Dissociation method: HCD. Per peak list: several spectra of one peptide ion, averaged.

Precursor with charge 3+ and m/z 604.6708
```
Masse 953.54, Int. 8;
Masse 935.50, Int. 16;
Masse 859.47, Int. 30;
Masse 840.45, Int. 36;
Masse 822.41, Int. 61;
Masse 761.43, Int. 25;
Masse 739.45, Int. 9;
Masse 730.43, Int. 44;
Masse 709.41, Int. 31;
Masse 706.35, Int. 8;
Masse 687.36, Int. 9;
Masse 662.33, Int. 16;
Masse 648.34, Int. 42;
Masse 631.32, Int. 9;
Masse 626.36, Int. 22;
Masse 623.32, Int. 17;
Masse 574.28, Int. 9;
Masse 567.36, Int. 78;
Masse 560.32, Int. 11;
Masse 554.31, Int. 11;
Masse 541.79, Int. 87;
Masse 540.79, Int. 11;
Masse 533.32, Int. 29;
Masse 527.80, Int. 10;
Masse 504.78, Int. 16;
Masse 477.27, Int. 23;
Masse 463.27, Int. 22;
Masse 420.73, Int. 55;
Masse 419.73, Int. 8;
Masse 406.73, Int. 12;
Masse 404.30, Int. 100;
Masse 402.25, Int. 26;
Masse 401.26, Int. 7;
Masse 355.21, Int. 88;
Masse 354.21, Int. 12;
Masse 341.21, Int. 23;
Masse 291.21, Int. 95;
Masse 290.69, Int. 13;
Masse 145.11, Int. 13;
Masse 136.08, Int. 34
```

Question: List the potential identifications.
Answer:
1. [iTRAQ4plex]-K[iTRAQ4plex]YEMIEYYLK[iTRAQ4plex] [0.99]

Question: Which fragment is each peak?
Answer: immonium Y = 136.08; tag ion = 145.11; b2++ = 290.69; y1+ = 291.21; b3++ = 355.21; y2+ = 404.30; b4++ = 420.73; b5++ = 477.27; b6++ = 541.79; y3+ = 567.36; b7++ = 623.32; b3+ = 709.41; y4+ = 730.43; b4+ = 840.45; y5+ = 859.47; b5+ = 953.54

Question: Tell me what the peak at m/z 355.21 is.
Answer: Peak at m/z 355.21, assigned b3++: the first 3 residues (KYE), charge 2+.

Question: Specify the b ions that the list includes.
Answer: b2, b3, b4, b5, b6 and b7.

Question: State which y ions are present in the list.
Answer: y1, y2, y3, y4 and y5.